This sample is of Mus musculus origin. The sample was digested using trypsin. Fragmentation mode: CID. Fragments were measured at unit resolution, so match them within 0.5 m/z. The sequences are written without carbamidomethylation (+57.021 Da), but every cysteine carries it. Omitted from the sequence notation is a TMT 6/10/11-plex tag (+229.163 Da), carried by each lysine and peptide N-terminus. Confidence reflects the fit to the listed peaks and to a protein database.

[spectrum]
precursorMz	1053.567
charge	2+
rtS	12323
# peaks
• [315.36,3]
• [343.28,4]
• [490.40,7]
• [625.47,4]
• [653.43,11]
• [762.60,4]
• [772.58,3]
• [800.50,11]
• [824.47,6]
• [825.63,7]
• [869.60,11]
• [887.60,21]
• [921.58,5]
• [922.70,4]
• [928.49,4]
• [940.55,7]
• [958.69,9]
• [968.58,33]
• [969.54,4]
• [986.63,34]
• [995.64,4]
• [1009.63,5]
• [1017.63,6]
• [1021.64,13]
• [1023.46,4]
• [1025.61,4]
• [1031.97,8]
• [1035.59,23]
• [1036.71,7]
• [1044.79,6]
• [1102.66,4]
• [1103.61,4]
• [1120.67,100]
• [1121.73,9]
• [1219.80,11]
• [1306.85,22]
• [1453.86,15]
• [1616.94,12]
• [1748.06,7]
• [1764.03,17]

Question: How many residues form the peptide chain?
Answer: Peptide length = 16 residues.

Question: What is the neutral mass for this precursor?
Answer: The m/z less the proton mass (1.00728), all multiplied by 2, is 2105.119 Da.

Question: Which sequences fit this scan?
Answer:
1. IFYFSVPPFAYADIAR (prob. 0.99)

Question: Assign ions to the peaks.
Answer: 315.36 -> a1 | 343.28 -> b1 | 490.40 -> b2 | 625.47 -> a3 | 653.43 -> b3 | 762.60 -> y7-NH3 | 772.58 -> a4 | 800.50 -> b4 | 869.60 -> b5-H2O | 887.60 -> b5 | 958.69 -> a6 | 968.58 -> b6-H2O | 969.54 -> b6-H2O isotope | 986.63 -> b6 | 1044.79 -> precursor-H2O++ | 1102.66 -> y10-H2O | 1103.61 -> y10-NH3 | 1120.67 -> y10 | 1121.73 -> y10 isotope | 1219.80 -> y11 | 1306.85 -> y12 | 1453.86 -> y13 | 1616.94 -> y14 | 1748.06 -> b13 | 1764.03 -> y15